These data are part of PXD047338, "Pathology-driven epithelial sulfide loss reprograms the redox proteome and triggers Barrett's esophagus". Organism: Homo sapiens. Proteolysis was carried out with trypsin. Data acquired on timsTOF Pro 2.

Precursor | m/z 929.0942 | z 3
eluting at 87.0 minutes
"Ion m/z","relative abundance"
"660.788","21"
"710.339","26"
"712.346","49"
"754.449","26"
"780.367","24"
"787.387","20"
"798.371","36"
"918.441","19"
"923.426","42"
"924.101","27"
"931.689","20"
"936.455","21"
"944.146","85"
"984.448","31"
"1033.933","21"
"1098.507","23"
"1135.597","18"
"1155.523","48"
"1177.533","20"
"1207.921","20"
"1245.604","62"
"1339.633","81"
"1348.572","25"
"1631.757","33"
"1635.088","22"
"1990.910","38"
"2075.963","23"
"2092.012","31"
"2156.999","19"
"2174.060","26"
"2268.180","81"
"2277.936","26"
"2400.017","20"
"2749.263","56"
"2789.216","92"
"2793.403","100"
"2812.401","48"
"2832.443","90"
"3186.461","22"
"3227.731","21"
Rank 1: VLSAM[Oxidation]INSNDDNGVLAGNWSGTYTGGR
ID confidence: tentative
Observed mass: 2784.261 Da
Annotated peaks: y8-H2O = 780.367 | y8 = 798.371 | precursor-NH3^3 = 923.426 | y9 = 984.448 | y11 = 1155.523 | y13 = 1339.633